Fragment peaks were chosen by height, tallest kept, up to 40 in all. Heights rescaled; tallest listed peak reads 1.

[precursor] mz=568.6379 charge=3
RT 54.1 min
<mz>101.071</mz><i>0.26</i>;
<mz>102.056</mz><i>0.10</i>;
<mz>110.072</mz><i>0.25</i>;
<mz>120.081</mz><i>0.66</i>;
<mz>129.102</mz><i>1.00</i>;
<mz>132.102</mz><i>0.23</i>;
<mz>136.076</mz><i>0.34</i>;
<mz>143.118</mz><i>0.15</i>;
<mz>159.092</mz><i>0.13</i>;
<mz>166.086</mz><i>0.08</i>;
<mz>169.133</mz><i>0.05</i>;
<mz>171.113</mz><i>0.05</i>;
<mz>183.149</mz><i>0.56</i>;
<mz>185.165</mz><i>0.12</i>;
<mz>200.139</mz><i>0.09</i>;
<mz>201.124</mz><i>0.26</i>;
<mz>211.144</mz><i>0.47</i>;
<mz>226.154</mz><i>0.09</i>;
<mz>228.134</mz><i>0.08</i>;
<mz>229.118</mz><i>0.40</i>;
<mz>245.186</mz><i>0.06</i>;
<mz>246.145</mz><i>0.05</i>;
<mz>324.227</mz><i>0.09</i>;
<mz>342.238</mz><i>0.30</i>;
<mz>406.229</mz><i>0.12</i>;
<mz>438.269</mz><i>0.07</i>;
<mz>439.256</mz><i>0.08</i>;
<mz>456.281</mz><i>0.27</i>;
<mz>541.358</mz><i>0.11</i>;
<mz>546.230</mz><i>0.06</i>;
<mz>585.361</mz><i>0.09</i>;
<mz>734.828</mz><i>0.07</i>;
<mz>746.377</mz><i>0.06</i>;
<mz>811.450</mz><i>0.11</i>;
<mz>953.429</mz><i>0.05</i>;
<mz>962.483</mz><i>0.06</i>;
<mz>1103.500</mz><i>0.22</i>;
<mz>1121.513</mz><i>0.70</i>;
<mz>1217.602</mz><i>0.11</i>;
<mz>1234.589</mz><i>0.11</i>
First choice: IDTATAQHDPALQPLL
Posterior probability: 90%
PTMs: none
Molecular formula: C75H122N20O25
Share of listed intensity explained: 35%
Cleavages seen: 6 of 15
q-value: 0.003
Neutral mass: 1702.892 Da
Stretches of unproven order: I1-D2, T3-D9, P10-A11, L12-Q13
Matched peaks:
* 132.102 = y_1
* 245.186 = y_2
* 342.238 = y_3
* 229.118 = b_2
* 953.429 = b_9
* 1121.513 = b_11
* 324.227 = y_3-18
* 1103.500 = b_11-18
* 201.124 = a_2
* 101.071 = imm. Q
* 110.072 = imm. H

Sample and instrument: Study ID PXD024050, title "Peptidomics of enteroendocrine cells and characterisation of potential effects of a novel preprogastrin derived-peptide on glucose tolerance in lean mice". Sample organism: Mus musculus. Peptidomics of mouse enteroendocrine cells (FACS-purified NeuroD1/YFP-positive cells), gastrointestinal tissue and primary intestinal culture supernatants to identify novel gut-derived peptides. Designs include regional comparison along the gut, basal versus forskolin/IBMX/glucose-stimulated secretion, and lean versus high fat diet-fed mice. Selected candidate peptides were then tested in vivo for effects on glucose tolerance. Proteolytic digestion was not part of the sample preparation. Instrument = Q Exactive.